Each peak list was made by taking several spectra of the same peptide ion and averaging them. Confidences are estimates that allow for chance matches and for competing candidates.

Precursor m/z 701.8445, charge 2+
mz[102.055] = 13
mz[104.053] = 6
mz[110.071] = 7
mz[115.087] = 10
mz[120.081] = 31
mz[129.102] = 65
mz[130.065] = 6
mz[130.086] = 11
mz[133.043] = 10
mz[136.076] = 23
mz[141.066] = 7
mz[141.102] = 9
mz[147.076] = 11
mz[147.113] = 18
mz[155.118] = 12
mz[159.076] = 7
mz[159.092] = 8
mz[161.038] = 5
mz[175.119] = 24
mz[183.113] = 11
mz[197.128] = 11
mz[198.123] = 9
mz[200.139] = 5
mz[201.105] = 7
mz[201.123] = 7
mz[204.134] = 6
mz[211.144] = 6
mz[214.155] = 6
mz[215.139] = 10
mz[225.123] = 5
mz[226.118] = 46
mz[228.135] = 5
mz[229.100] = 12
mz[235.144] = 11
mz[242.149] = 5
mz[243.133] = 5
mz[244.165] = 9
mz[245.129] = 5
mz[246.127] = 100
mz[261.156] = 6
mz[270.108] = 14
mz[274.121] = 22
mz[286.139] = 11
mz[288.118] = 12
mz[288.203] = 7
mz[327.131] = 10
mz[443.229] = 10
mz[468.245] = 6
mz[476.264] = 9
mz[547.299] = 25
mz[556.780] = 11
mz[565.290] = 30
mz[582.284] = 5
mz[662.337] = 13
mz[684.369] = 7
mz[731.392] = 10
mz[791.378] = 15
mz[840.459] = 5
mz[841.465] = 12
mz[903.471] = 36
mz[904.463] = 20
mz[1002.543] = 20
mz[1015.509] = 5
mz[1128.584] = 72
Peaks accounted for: 175.119 (y1); 288.203 (y2); 476.264 (y4); 547.299 (y5); 662.337 (y6); 791.378 (y7); 904.463 (y8); 565.290 (y10++); 274.121 (b2); 1015.509 (y9-NH3); 556.780 (y10-NH3++); 133.043 (a1); 246.127 (a2); 468.245 (internal PQLE); 102.055 (E immonium); 104.053 (M immonium)
Proposed peptide: C(cam)LPQLEN(deam)AGMLR (confidence 99%)
Theoretical neutral mass: 1401.6745 Da | From protein: Ribosome-binding ATPase YchF (ychF, P0ABU2) | Location: 168-179 | Organism: Escherichia coli

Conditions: The sample was prepared from Escherichia coli. Fragmented using HCD.